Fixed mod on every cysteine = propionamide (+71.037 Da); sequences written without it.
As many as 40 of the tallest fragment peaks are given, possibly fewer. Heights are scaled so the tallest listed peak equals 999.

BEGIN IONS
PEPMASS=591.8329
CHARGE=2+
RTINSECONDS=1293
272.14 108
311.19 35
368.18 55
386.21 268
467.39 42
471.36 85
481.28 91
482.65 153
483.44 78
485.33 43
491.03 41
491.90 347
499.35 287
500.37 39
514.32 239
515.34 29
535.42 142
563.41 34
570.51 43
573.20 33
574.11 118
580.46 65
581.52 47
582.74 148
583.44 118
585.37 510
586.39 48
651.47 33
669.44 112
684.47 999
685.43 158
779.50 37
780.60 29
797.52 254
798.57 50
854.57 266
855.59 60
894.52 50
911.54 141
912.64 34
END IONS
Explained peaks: {"y2 +PR": 272.14, "y4 +QN": 514.32, "y5 +A": 585.37, "y6 +V": 684.47, "y8 +GI": 854.57, "y9^2 +Q": 491.90, "y10^2 +S": 535.42, "b5": 499.35, "b7 +VA": 669.44, "b9 +QN": 911.54, "b3-H2O": 311.19, "b5-H2O": 481.28, "b6-H2O": 580.46, "b7-H2O": 651.47, "b9-NH3": 894.52, "a5": 471.36, "a6": 570.51, "b4 or y3": 386.21, "y7 or b8": 797.52, "p-H2O^2": 582.74, "b5 iso1": 500.37, "y4 iso1": 515.34, "y5 iso1": 586.39, "y6 iso1": 685.43, "y8 iso1": 855.59, "b9 iso1": 912.64}
Suggested sequence: ISQGIVAQNPR
Match confidence: secure
Elemental formula: C50H87N17O16
Calculated mass: 1181.6517 Da
Share of listed intensity explained: 84%
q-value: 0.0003
Observed mass: 1181.651 Da

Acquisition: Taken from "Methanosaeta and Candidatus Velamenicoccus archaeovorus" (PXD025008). Recorded for this sample: run type: fraction series; organism: Methanosaeta and Candidatus Velamenicoccus archaeovorus (enrichment culture); material: cells; medium: methanogenic medium with limonene as carbon source; fraction: gel slice 02. Digestion enzyme: trypsin. MS instrument: LTQ Orbitrap Velos | fragmentation: CID. The fragment scans are low resolution (about ±0.5 m/z).